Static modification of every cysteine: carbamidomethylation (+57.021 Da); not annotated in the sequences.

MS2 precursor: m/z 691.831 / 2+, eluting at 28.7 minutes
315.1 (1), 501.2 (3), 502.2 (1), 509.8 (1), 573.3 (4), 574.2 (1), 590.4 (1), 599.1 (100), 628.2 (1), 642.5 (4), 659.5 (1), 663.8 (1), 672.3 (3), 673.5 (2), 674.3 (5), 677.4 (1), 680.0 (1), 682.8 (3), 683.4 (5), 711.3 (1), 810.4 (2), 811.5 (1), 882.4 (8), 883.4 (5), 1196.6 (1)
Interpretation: VSPGCPIVGTHVC (90%)
Mods: only the fixed ones
Formula: C58H95N17O18S2
Monoisotopic mass: 1381.6482 Da
Share of listed intensity explained: 86%
Backbone bonds with an ion: 5 of 12
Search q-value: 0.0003
Specificity: one end was not made by the enzyme
Assigned peaks: y5 573.3, y6 +V 672.3, y8 +PI 882.4, y11^2 +PGC 599.1, y12^2 +S 642.5, b5 501.2, b7 +PI 711.3, b8 +V 810.4, parent-H2O^2 682.8, b5 M+1 502.2, y5 M+1 574.2, b8 M+1 811.5, y8 M+1 883.4

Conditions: Recorded for this sample: run type: standard; material: synthetic tryptic peptide pool. Instrument: Orbitrap Fusion ETD; fragmentation: CID. Fragment tolerance: 0.5 m/z. The sample consists of synthetic peptides.